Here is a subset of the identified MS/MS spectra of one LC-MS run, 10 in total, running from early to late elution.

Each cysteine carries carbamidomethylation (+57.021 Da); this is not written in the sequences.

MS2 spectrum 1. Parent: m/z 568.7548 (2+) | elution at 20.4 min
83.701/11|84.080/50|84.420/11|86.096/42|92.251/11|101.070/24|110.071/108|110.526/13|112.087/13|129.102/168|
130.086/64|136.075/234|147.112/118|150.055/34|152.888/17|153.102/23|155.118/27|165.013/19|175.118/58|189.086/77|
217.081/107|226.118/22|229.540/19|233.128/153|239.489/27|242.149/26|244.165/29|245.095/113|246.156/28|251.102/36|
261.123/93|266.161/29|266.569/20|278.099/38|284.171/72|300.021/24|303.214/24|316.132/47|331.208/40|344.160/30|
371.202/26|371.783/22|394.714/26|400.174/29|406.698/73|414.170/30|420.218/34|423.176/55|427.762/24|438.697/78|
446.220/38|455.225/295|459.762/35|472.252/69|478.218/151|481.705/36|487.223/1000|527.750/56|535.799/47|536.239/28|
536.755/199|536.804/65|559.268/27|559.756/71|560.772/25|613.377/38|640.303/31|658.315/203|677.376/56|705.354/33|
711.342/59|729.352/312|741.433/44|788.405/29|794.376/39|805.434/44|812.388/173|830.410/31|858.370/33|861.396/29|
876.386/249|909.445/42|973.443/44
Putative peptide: YPM(+15.99)AGETSHK (0.99)
Observed mass: 1135.495 Da
Order taken from the database: G5-E6
Ions assigned:
* 147.11 = y1
* 284.17 = y2
* 371.20 = y3
* 472.25 = y4
* 658.32 = y6
* 729.35 = y7
* 876.39 = y8
* 438.70 = y8++
* 973.44 = y9
* 487.22 = y9++
* 261.12 = b2
* 129.10 = y1-H2O
* 130.09 = y1-NH3
* 266.16 = y2-H2O
* 455.23 = y4-NH3
* 640.30 = y6-H2O
* 711.34 = y7-H2O
* 812.39 = y8-CH4SO
* 858.37 = y8-H2O
* 406.70 = y8-CH4SO++
* 909.45 = y9-CH4SO
* 478.22 = y9-H2O++
* 344.16 = b3-CH4SO
* 233.13 = a2
* 536.76 = precursor-CH4SO++
* 559.76 = precursor-H2O++
* 189.09 = int TS
* 245.10 = int PM(+15.99)
* 316.13 = int PM(+15.99)A
* 84.08 = Imm-K-NH3
* 110.07 = Imm-H
* 136.08 = Imm-Y

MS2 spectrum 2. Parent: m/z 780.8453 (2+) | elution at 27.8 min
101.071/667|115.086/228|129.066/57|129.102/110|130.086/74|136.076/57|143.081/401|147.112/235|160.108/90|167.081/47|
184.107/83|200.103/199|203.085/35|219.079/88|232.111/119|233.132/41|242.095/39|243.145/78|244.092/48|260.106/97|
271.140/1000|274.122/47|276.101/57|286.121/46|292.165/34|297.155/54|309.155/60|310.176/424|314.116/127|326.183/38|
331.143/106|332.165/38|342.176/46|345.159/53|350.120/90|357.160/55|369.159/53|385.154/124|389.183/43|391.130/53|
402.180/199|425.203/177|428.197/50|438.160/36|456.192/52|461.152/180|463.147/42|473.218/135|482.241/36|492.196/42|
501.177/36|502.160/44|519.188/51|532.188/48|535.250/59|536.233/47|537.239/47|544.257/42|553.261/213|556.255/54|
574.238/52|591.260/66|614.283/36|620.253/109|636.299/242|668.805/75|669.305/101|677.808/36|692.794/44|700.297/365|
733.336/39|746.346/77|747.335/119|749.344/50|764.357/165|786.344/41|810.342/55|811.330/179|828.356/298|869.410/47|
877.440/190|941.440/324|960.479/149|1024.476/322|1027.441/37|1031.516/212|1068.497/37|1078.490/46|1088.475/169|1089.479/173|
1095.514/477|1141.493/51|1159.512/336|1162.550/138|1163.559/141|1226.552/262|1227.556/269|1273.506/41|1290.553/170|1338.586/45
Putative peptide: AAQMAM(+15.99)IQM(+15.99)QDYK (0.99)
Observed mass: 1559.676 Da
Order taken from the database: none
Ions assigned:
* 147.11 = y1
* 310.18 = y2
* 425.20 = y3
* 553.26 = y4
* 700.30 = y5
* 828.36 = y6
* 941.44 = y7
* 1088.48 = y8
* 1159.51 = y9
* 1290.55 = y10
* 143.08 = b2
* 271.14 = b3
* 402.18 = b4
* 473.22 = b5
* 620.25 = b6
* 733.34 = b7
* 129.10 = y1-H2O
* 130.09 = y1-NH3
* 292.17 = y2-H2O
* 535.25 = y4-H2O
* 536.23 = y4-NH3
* 636.30 = y5-CH4SO
* 764.36 = y6-CH4SO
* 810.34 = y6-H2O
* 811.33 = y6-NH3
* 877.44 = y7-CH4SO
* 1024.48 = y8-CH4SO
* 1095.51 = y9-CH4SO
* 1141.49 = y9-H2O
* 1226.55 = y10-CH4SO
* 385.15 = b4-NH3
* 456.19 = b5-NH3
* 556.26 = b6-CH4SO
* 115.09 = a2
* 243.15 = a3
* 200.10 = int AQ
* 203.09 = int MA
* 219.08 = int AM(+15.99)
* 232.11 = int QM-CO
* 244.09 = int QD
* 260.11 = int QM
* 276.10 = int QM(+15.99)
* 331.14 = int AQM
* 332.17 = int AM(+15.99)I
* 350.12 = int MAM(+15.99)
* 389.18 = int M(+15.99)IQ
* 391.13 = int M(+15.99)QD
* 519.19 = int QM(+15.99)QD
* 101.07 = Imm-Q
* 136.08 = Imm-Y
* 1089.48 = y8 isotope
* 1227.56 = y10-CH4SO isotope

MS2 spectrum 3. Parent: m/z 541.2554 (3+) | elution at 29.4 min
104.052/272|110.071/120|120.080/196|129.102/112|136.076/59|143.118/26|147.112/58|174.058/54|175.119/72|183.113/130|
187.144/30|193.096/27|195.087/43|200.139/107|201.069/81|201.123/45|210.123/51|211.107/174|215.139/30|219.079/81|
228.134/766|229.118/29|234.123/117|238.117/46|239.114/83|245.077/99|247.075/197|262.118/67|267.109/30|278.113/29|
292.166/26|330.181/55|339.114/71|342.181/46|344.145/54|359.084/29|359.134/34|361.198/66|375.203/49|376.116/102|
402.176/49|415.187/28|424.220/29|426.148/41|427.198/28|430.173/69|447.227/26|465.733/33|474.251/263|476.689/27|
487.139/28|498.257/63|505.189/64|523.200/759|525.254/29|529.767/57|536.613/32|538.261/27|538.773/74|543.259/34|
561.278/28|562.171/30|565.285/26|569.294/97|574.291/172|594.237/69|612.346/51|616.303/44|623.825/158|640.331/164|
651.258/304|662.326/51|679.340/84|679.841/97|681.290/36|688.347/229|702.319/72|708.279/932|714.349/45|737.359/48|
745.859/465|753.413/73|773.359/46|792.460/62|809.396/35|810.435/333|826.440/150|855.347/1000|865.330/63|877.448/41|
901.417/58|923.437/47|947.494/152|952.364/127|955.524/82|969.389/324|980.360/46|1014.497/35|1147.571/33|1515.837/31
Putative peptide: MDEVAEHGLAAHWR (0.99)
Observed mass: 1620.744 Da
Order taken from the database: none
Ions assigned:
* 175.12 = y1
* 361.20 = y2
* 498.26 = y3
* 569.29 = y4
* 640.33 = y5
* 753.41 = y6
* 810.44 = y7
* 947.49 = y8
* 474.25 = y8++
* 538.77 = y9++
* 1147.57 = y10
* 574.29 = y10++
* 623.83 = y11++
* 688.35 = y12++
* 745.86 = y13++
* 247.08 = b2
* 376.12 = b3
* 465.73 = y8-NH3++
* 529.77 = y9-H2O++
* 565.29 = y10-H2O++
* 679.34 = y12-H2O++
* 219.08 = a2
* 344.15 = int DEV
* 104.05 = Imm-M
* 110.07 = Imm-H
* 679.84 = y12-H2O++ isotope
Likely co-fragmented peptide: THSLNFNFTHNYK (3+, m/z 541.59): y1 147.11, b2 239.11, y3 424.22, y4 561.28, y5 662.33, y6 809.40, y7 923.44

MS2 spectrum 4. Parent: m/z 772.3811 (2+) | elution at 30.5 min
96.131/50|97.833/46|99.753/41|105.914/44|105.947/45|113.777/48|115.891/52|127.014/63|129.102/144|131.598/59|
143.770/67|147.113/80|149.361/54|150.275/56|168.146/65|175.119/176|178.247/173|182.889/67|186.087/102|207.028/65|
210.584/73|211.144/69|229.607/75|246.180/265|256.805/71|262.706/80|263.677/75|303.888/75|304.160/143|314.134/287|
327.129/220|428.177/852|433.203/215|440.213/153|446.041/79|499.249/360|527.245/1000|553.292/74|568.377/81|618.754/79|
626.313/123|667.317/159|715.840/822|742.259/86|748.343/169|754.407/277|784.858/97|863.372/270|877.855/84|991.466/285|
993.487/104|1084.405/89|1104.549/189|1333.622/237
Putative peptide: IPNDLKDVTDEER (0.99)
Observed mass: 1542.748 Da
Order taken from the database: N3-D4, V8-D10
Ions assigned:
* 175.12 = y1
* 304.16 = y2
* 433.20 = y3
* 748.34 = y6
* 863.37 = y7
* 991.47 = y8
* 1104.55 = y9
* 1333.62 = y11
* 667.32 = y11++
* 715.84 = y12++
* 211.14 = b2
* 440.21 = b4
* 553.29 = b5
* 327.13 = int PND

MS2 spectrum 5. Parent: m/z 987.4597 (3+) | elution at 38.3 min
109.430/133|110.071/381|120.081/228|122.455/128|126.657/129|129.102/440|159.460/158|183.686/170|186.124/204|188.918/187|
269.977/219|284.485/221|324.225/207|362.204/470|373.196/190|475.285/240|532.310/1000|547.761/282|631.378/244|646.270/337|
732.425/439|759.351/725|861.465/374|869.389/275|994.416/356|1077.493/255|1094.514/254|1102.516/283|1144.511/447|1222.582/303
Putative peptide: TDDGKEIPTHFQEDDEEIETVGINTK (0.90)
Observed mass: 2959.357 Da
Order taken from the database: T1-K5, P8-H10, F11-I18, N24-K26
Ions assigned:
* 362.20 = y3
* 475.29 = y4
* 532.31 = y5
* 631.38 = y6
* 732.43 = y7
* 861.47 = y8
* 1222.58 = y21++
* 646.27 = b6
* 759.35 = b7
* 1094.51 = b10
* 547.76 = b10++
* 129.10 = y1-H2O
* 1077.49 = b10-NH3
* 186.12 = int GK
* 110.07 = Imm-H
* 120.08 = Imm-F

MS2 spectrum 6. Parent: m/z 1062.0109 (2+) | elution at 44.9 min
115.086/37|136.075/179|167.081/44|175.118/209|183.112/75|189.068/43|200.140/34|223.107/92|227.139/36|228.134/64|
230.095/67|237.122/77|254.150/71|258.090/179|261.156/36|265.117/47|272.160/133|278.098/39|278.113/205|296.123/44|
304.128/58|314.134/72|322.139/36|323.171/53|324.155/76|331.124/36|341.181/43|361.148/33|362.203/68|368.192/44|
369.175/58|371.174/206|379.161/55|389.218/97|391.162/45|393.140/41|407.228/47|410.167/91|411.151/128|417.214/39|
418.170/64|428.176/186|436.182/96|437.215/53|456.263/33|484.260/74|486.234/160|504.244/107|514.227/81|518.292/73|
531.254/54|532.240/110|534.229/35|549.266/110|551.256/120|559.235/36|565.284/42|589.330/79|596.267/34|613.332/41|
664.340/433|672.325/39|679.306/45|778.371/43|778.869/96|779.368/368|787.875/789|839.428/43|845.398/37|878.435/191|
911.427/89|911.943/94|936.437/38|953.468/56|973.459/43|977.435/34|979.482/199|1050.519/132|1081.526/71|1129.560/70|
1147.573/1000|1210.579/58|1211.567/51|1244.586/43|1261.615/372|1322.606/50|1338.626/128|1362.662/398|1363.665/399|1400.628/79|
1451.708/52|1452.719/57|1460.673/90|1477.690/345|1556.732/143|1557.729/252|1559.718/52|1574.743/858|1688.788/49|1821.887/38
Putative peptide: MGIPCLIQEQNSYAGVTNK (0.90)
Protein match: UDP-N-acetylglucosamine--N-acetylmuramyl-(pentapeptide) pyrophosphoryl-undecaprenol N-acetylglucosamine transferase (murG, A0A2D3L7Q5)
Protein positions: 118-136
Observed mass: 2122.007 Da
Order taken from the database: M1-G2, P4-C5, S12-Y13, G15-V16, N18-K19
Ions assigned:
* 261.16 = y2
* 362.20 = y3
* 518.29 = y5
* 589.33 = y6
* 839.43 = y8
* 953.47 = y9
* 1081.53 = y10
* 1210.58 = y11
* 1338.63 = y12
* 1451.71 = y13
* 1821.89 = y16
* 189.07 = b2
* 559.24 = b5
* 672.33 = b6
* 936.44 = y9-NH3
* 136.08 = Imm-Y
* 1452.72 = y13 isotope
Likely co-fragmented peptide: IGTYNPNTNPATVDLNFDR (2+, m/z 1061.51): y1 175.12, b3 272.16, y3 437.22, b5 549.27, y4 551.26, y5 664.34, y6 779.37, y7 878.44, y8 979.48, y9 1050.52, y10 1147.57, b12 1244.59, y11 1261.62, y12 1362.66

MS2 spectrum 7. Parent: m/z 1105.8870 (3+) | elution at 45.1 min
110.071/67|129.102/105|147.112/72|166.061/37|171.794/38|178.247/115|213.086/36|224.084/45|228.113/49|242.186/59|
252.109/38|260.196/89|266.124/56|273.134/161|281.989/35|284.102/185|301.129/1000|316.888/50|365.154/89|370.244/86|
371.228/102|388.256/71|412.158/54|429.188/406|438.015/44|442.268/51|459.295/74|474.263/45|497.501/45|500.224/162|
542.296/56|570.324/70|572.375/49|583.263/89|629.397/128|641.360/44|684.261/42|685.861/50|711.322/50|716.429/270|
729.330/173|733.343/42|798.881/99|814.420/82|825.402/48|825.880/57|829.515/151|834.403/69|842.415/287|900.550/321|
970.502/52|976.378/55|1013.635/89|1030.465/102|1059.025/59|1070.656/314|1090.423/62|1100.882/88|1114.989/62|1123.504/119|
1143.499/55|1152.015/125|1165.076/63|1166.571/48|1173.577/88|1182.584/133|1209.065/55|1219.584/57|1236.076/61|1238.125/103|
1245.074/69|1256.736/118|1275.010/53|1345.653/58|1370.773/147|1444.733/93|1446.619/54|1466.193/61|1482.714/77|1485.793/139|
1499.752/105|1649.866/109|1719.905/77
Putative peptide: YHQATQIKPDYHEAYNNWGVALSGLAQLK (0.99)
Protein match: SIR2 family protein (CTM46_03445, A0A2D3LJ49)
Protein positions: 430-458
Observed mass: 3314.639 Da
Order taken from the database: Y1-H2, T5-Q6, P9-D10, E13-V20
Ions assigned:
* 147.11 = y1
* 260.20 = y2
* 388.26 = y3
* 459.30 = y4
* 572.38 = y5
* 629.40 = y6
* 716.43 = y7
* 829.52 = y8
* 900.55 = y9
* 1173.58 = y21++
* 301.13 = b2
* 429.19 = b3
* 500.22 = b4
* 729.33 = b6
* 842.42 = b7
* 970.50 = b8
* 1182.58 = b10
* 1345.65 = b11
* 1482.71 = b12
* 129.10 = y1-H2O
* 242.19 = y2-H2O
* 370.24 = y3-H2O
* 371.23 = y3-NH3
* 442.27 = y4-NH3
* 1059.03 = y19-NH3++
* 1165.08 = y21-NH3++
* 1499.75 = y27-NH3++
* 412.16 = b3-NH3
* 583.26 = b5-H2O
* 711.32 = b6-H2O
* 733.34 = b12-NH3++
* 273.13 = a2
* 814.42 = a7
* 213.09 = int PD
* 266.12 = int HQ
* 110.07 = Imm-H

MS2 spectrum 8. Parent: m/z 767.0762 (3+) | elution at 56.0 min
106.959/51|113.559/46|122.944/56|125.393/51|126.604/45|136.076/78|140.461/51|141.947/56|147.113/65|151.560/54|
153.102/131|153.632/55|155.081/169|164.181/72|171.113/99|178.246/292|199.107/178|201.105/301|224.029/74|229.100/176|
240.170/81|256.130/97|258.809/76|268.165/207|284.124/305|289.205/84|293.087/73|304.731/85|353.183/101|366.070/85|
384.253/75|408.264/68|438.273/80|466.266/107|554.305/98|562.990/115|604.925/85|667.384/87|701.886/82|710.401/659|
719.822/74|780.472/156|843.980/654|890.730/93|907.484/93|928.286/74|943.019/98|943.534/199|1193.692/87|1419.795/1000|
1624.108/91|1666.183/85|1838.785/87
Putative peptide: GEPMPTPGIPESLNVLLHELR (0.90)
Protein match: DNA-directed RNA polymerase subunit beta (rpoB, A0A2D3LHQ5)
Protein positions: 1240-1260
Observed mass: 2298.207 Da
Order taken from the database: G1-P3, M4-T6, P7-I9, P10-E11, S12-V15, H18-R21
Ions assigned:
* 554.31 = y4
* 667.38 = y5
* 780.47 = y6
* 1193.69 = y10
* 1419.80 = y12
* 710.40 = y12++
* 843.98 = y15++
* 284.12 = b3
* 701.89 = y12-NH3++
* 256.13 = a3
* 155.08 = int PG
* 171.11 = int GI
* 199.11 = int PT
* 201.11 = int PM-CO
* 229.10 = int PM
* 268.17 = int PGI
* 353.18 = int PTPG
* 466.27 = int PTPGI

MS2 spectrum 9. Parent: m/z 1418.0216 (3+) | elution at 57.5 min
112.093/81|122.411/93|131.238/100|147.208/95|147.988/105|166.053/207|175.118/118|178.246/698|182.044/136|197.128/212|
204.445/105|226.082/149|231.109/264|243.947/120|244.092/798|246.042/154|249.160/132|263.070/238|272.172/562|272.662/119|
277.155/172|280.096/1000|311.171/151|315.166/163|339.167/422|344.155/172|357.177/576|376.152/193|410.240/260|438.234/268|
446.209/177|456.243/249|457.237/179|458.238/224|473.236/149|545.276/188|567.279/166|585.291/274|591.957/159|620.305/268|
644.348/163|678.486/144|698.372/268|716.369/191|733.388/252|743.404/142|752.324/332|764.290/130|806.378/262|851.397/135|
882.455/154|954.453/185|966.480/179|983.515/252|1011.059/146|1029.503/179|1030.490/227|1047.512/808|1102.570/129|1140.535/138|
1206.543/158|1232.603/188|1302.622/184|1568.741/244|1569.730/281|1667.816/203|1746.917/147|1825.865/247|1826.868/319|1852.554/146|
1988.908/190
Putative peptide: ENIVELDEDKKAAMVSNLMVVLCSESATQPVVNSGTLNM(+15.99) (0.90)
Observed mass: 4251.043 Da
Order taken from the database: E1-N2, D7-Q29, P30-V31, N33-L37
Ions assigned:
* 166.05 = y1
* 280.10 = y2
* 752.32 = y7
* 851.40 = y8
* 1047.51 = y10
* 244.09 = b2
* 357.18 = b3
* 456.24 = b4
* 585.29 = b5
* 698.37 = b6
* 263.07 = y2-NH3
* 376.15 = y3-NH3
* 983.52 = y10-CH4SO
* 1029.50 = y10-H2O
* 1030.49 = y10-NH3
* 1825.87 = y34-NH3++
* 226.08 = b2-H2O
* 339.17 = b3-H2O
* 438.23 = b4-H2O
* 567.28 = b5-H2O
* 1667.82 = b15-H2O
* 197.13 = int PV
* 315.17 = int SNL
* 410.24 = int PVVN
* 446.21 = int SNLM

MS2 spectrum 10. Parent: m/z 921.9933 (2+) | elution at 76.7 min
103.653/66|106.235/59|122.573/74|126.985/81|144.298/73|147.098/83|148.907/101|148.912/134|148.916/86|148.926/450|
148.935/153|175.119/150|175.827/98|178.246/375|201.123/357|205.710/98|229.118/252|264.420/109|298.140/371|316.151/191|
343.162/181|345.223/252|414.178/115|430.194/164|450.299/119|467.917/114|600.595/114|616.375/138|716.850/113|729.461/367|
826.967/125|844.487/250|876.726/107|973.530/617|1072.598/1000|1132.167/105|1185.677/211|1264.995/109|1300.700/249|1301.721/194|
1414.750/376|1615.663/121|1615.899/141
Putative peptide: DLSLNDIVEDIATVVAR (0.99)
Protein match: Pyrophosphate--fructose 6-phosphate 1-phosphotransferase (pfp, A0A2M8TLD3)
Protein positions: 276-292
Observed mass: 1841.972 Da
Order taken from the database: D1-L2, A12-V14, V15-A16
Ions assigned:
* 175.12 = y1
* 345.22 = y3
* 616.38 = y6
* 729.46 = y7
* 844.49 = y8
* 973.53 = y9
* 1072.60 = y10
* 1185.68 = y11
* 1300.70 = y12
* 1414.75 = y13
* 229.12 = b2
* 316.15 = b3
* 298.14 = b3-H2O
* 201.12 = a2
* 343.16 = int LND
* 430.19 = int SLND

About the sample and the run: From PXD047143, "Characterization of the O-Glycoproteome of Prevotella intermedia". The origin of the sample is Prevotella intermedia ATCC 25611 = DSM 20706. Recorded for this sample: strain: ATCC 25611. For digestion, trypsin was used. Data were collected on Orbitrap Fusion Lumos.